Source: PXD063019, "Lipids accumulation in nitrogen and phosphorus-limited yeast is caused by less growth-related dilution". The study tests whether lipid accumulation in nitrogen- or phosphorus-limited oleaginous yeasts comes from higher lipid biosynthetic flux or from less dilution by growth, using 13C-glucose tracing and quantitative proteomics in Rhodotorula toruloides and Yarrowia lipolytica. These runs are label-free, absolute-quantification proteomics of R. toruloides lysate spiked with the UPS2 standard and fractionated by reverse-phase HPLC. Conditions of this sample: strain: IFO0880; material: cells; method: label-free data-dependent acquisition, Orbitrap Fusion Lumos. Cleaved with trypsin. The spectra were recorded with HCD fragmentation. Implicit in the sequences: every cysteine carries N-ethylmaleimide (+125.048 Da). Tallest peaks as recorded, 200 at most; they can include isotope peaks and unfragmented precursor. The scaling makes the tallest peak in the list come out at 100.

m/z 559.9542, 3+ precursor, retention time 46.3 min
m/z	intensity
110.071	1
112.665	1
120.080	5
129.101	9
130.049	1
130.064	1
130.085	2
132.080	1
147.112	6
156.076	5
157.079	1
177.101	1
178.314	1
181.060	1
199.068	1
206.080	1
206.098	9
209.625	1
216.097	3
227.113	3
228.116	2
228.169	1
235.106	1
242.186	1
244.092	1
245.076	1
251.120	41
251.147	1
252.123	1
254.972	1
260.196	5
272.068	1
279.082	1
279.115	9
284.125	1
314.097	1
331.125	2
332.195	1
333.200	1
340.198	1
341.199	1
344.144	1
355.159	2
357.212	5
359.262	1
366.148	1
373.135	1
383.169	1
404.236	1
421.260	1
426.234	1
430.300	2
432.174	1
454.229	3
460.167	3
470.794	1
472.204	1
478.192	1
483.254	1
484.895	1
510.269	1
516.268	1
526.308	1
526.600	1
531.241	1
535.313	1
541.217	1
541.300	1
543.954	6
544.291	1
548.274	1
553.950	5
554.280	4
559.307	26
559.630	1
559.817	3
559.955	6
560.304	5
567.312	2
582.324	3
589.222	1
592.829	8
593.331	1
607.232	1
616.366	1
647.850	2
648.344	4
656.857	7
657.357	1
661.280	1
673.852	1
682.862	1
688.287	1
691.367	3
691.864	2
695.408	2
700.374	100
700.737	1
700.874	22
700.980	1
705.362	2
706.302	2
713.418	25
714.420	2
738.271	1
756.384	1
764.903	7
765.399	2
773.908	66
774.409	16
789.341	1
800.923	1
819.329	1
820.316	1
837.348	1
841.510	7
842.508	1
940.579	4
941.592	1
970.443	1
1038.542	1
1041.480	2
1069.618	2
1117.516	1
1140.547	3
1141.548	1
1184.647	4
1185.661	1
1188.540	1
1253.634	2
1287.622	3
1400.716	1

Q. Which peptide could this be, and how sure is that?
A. MFSQDEVKPGEAVIK - 99%

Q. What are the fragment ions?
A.
700.374 y13 2+
773.908 y14 2+
251.120 a2
713.418 y7
700.874 y13 2+ 13C
774.409 y14 2+ 13C
279.115 b2
129.101 y1-H2O
592.829 y11 2+
656.857 y12 2+
841.510 y8
764.903 y14-H2O 2+
559.955 parent 3+
147.112 y1
357.212 y7 2+
553.950 parent-H2O 3+
120.080 imm. F
260.196 y2
554.280 parent-H2O 3+ 13C
648.344 y12-NH3 2+
1184.647 y11
940.579 y9
460.167 internal SQDE
691.367 y13-H2O 2+
454.229 internal PGEAV
216.097 internal SQ
765.399 y14-H2O 2+ 13C
430.300 y4
1069.618 y10
647.850 y12-H2O 2+
714.420 y7 13C
355.159 internal PGEA
130.085 y1-NH3
567.312 internal PGEAVI
695.408 y7-H2O
691.864 y13-H2O 2+ 13C
331.125 internal SQD
616.366 y6
535.313 y10 2+
421.260 y8 2+
526.308 y10-H2O 2+
366.148 b3
252.123 a2 13C
657.357 y12 2+ 13C
819.329 b7-H2O
359.262 y3
344.144 internal DEV
593.331 y11 2+ 13C
228.169 internal VK
478.192 internal FSQD
470.794 y9 2+
235.106 internal FS
242.186 y2-H2O
738.271 b6
245.076 internal DE
842.508 y8 13C
472.204 internal QDEV
284.125 internal PGE
837.348 b7
373.135 internal QDE
820.316 b7-NH3
244.092 internal QD

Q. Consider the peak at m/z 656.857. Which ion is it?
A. That peak, m/z 656.857, is y12 2+: the last 12 residues (QDEVKPGEAVIK), charge 2+.